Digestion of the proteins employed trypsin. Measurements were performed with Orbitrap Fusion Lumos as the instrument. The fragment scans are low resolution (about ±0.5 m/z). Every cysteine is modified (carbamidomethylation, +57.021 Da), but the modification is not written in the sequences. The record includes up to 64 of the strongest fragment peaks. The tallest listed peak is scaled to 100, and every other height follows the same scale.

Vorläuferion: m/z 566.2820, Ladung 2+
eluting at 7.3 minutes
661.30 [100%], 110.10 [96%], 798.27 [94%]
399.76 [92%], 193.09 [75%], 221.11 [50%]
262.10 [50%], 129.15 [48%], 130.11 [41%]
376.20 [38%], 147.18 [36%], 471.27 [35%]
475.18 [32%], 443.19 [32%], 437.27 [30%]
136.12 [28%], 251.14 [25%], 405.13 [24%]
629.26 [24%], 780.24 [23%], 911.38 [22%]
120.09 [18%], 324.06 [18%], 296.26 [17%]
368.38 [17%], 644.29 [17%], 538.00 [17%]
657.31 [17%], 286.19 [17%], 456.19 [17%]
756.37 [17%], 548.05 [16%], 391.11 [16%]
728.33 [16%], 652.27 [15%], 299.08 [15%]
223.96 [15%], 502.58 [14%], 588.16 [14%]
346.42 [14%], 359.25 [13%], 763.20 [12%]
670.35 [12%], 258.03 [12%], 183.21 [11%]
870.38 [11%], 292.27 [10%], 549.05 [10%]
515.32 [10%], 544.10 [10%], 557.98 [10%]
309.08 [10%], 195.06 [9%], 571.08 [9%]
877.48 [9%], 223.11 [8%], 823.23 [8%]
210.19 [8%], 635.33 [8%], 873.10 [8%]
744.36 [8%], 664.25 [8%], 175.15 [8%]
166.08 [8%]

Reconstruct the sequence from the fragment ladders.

The precursor at m/z 566.2820, charge 2+, has a neutral mass of 1130.549 Da.

y fragments, read from the C-terminus, starting with one water and one proton (19.018):
y1 147.18: +128.16 = K/Q
y2 262.10: +114.92 = D
y3 376.20: +114.10 = N
y4 475.18: +98.98 = V
y5 661.30: +186.12 = W
y6 798.27: +136.97 = H
y7 911.38: +113.11 = L/I
How far from the last y ion to MH+? 220.18 = a gap consistent with G + Y

b series, reading in from the N-terminus, initial value a proton (1.007):
b2 221.11: +220.10 = a gap consistent with G + Y
b4 471.27: +250.16 = a gap consistent with H + L/I, or S + Y
b5 657.31: +186.04 = W
b6 756.37: +99.06 = V
b7 870.38: +114.01 = N
Subtracting water and the last b ion from MH+: 243.17 = a gap consistent with D + K/Q, or E + N, or G + W, or R + S

The steps fix <220.10>LHWVND(K/Q), where a mass stands for residues that they leave open. Leu and Ile weigh the same, so both are written L.

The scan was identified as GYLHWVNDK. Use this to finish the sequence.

220.10 = GY (calculated 220.085)
Peptide mass: 1130.551 Da (calculated).

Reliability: 99%
Peak assignments: 110.10 (imm. H), 129.15 (y1-H2O), 136.12 (imm. Y), 147.18 (y1), 193.09 (a2), 221.11 (b2), 262.10 (y2), 376.20 (y3), 399.76 (y6++), 456.19 (y7++), 471.27 (b4), 475.18 (y4), 629.26 (a5), 644.29 (y5-NH3), 657.31 (b5), 661.30 (y5), 728.33 (a6), 756.37 (b6), 798.27 (y6), 870.38 (b7), 911.38 (y7)